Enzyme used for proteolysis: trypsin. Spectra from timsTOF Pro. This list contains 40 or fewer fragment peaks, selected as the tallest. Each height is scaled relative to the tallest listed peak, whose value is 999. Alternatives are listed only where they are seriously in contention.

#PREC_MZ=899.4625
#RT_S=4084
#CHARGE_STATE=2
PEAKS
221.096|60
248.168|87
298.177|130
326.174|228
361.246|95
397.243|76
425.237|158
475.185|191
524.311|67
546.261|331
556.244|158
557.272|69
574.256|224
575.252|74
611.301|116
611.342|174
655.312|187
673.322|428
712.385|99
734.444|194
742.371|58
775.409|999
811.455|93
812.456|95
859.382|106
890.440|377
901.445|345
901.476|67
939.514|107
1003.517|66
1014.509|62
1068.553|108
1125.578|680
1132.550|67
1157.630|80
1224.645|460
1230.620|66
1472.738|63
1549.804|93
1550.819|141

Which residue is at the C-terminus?
That is lysine (K).

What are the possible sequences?
* M(+15.99)TPEVVGEQVTSYLTK	0.99

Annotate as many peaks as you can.
y14^2 775.41
y10 1125.58
y11 1224.65
b6 673.32
prec-H2O^2 890.44
a5 546.26
b5 574.26
b4 475.19
b6-H2O 655.31
y5 611.34
internal PEVV 425.24
b5-H2O 556.24
y14 M+1 1550.82
internal PEVVGE 611.30
y9 1068.55
y8 939.51
b8 859.38
y6 712.39
y7 M+1 812.46
y3 361.25
y7 811.46
y14 1549.80
y4 524.31
a2 221.10

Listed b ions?
b4, b5, b6 and b8.

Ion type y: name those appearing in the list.
y3, y4, y5, y6, y7, y8, y9, y10, y11 and y14.

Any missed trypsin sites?
The peptide contains none.